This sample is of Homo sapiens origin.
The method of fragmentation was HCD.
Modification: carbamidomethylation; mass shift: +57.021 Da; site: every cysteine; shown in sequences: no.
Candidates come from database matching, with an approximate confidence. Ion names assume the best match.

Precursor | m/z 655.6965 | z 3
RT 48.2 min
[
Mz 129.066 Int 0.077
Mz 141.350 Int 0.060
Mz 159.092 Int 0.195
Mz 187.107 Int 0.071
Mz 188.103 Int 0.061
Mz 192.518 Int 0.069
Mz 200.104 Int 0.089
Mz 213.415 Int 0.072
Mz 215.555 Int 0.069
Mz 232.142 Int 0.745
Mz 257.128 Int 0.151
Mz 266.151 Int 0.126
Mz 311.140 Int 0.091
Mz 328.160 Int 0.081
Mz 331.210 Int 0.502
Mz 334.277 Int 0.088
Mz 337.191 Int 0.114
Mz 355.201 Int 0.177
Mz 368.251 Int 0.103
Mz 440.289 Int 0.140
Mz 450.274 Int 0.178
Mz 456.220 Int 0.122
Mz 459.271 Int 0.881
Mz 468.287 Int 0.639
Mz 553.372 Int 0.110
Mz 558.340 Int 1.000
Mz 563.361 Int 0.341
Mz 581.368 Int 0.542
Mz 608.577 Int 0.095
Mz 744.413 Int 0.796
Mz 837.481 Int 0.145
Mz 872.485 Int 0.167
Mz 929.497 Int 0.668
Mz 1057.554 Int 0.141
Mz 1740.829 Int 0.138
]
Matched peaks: [(159.092, "immonium W"), (187.107, "int SV"), (200.104, "int QA"), (232.142, "y2"), (257.128, "int QQ"), (266.151, "b3-H2O"), (328.160, "int QQA"), (331.210, "y3"), (337.191, "b4-H2O"), (355.201, "b4"), (440.289, "a5"), (450.274, "b5-H2O"), (456.220, "int QQAQ"), (459.271, "y4"), (468.287, "b5"), (553.372, "a6"), (558.340, "y5"), (563.361, "b6-H2O"), (581.368, "b6"), (744.413, "y6"), (837.481, "b8"), (872.485, "y7"), (929.497, "y8"), (1057.554, "y9")]
Best hit: PSVALLQQAQGQWVQVGR
Certainty: 99%
Modified residues: none; Elemental formula: C87H141N27O25; Monoisotopic mass: 1964.0592 Da; Explained intensity: 90%; Order not shown by the fragments: P1-A4, G17-R18